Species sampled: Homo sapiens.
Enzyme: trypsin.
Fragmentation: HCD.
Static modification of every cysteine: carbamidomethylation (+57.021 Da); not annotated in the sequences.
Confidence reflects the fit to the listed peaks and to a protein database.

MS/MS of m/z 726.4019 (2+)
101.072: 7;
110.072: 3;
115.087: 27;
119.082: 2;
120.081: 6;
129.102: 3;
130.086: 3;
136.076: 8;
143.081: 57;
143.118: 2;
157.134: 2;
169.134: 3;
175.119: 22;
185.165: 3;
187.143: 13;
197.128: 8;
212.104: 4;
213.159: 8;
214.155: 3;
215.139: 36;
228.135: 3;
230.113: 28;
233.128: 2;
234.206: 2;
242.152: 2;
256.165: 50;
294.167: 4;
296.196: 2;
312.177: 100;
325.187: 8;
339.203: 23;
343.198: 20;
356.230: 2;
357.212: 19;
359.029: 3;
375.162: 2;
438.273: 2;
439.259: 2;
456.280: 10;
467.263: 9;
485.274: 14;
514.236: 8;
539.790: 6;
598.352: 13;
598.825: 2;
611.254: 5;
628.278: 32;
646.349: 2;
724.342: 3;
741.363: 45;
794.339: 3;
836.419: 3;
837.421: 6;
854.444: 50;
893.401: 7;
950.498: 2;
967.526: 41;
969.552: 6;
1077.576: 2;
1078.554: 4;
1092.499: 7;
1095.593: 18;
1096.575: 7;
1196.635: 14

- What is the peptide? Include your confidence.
  (carb)-VLTQLLLNSDHR [confident]

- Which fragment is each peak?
  101.072: imm. Q | 110.072: imm. H | 115.087: a1 | 143.081: b1 | 175.119: y1 | 187.143: int(LT-CO) | 197.128: int(LT-H2O) | 212.104: int(TQ-H2O) | 214.155: int(QL-CO) | 215.139: int(LT) | 228.135: int(LN) | 230.113: int(TQ) | 242.152: int(QL) | 256.165: b2 | 294.167: y2-H2O | 312.177: y2 | 325.187: int(LTQ-H2O) | 339.203: b3-H2O | 343.198: int(LTQ) | 357.212: b3 | 456.280: int(LTQL) | 467.263: b4-H2O | 485.274: b4 | 514.236: y4 | 539.790: y9-NH3²⁺ | 598.352: b5 | 598.825: y10²⁺ | 611.254: y5-NH3 | 628.278: y5 | 724.342: y6-NH3 | 741.363: y6 | 837.421: y7-NH3 | 854.444: y7 | 950.498: y8-NH3 | 967.526: y8 | 1077.576: y9-H2O | 1078.554: y9-NH3 | 1095.593: y9 | 1196.635: y10